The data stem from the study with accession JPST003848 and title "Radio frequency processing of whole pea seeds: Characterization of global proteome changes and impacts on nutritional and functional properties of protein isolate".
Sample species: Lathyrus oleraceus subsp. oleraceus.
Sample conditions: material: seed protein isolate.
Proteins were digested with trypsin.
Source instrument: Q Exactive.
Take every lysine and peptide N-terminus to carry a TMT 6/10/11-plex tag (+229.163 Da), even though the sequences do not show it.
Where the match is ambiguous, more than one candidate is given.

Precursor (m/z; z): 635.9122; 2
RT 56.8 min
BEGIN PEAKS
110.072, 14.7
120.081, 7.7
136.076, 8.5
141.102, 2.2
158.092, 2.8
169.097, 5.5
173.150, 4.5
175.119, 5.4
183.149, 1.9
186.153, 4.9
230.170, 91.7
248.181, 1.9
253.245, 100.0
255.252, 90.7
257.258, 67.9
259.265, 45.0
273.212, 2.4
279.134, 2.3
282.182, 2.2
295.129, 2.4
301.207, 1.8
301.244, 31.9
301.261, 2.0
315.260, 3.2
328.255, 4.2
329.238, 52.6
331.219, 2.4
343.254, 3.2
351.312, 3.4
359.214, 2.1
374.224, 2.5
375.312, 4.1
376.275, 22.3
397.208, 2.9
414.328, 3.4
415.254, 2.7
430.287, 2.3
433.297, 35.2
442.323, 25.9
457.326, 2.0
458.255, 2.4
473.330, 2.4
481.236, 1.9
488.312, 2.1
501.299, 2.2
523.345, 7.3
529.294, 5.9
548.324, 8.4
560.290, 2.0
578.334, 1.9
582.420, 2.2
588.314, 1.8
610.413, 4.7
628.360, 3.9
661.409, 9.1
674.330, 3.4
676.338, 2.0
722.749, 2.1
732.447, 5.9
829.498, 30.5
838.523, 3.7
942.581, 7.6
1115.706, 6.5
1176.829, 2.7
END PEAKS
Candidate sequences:
- VLPALN(deam)GK - very strong, 99%
Molecular formula: C53[13C]8H105N11[15N]2O15 | Matched intensity: 43% | Bond coverage: 7 of 7 | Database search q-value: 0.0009 | Neutral mass: 1269.810 Da
Annotation: 376.28: y1 | 433.30: y2 | 548.32: y3 | 661.41: y4 | 732.45: y5 | 829.50: y6 | 415.25: y6^2 | 942.58: y7 | 329.24: b1 | 442.32: b2 | 610.41: b4 | 838.52: b6 | 301.24: a1 | 414.33: a2 | 582.42: a4 | 282.18: internal-LPA | 397.21: internal-PALN(deam) | 230.17: cleaved tag